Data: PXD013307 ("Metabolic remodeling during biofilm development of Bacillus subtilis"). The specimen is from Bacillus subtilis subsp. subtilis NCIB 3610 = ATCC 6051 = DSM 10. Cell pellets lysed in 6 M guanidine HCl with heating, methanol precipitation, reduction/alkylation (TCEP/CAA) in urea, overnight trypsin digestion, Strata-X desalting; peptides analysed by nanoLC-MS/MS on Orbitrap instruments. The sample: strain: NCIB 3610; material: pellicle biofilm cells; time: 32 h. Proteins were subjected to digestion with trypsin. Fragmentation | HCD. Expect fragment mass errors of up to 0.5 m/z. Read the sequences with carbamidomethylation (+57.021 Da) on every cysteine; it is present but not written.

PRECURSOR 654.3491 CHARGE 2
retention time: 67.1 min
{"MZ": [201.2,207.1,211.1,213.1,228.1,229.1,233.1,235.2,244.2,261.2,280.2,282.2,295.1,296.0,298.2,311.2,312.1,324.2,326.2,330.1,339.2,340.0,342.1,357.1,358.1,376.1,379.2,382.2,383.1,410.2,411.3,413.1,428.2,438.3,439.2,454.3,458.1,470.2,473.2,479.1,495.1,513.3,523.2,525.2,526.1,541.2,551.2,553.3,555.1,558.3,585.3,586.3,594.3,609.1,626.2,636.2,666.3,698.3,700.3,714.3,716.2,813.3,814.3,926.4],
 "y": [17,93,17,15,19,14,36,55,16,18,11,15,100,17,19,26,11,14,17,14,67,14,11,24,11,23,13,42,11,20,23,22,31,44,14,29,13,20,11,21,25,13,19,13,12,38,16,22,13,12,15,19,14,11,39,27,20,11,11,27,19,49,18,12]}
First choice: FIDPIQVISFE (confidence 99%)
Theoretical neutral mass: 1306.6809 Da | Backbone bonds with an ion: 8 of 10 | From protein: Stage IV sporulation protein FA (spoIVFA, P26936) | Species: Bacillus subtilis | Measured neutral mass: 1306.684 Da
Labelled peaks:
a2	233.1
b2	261.2
y2	295.1
b3	376.1
y3	382.2
y3+i	383.1
b4	473.2
y4	495.1
b5	586.3
y5	594.3
b6	714.3
b7	813.3
b7+i	814.3
b8	926.4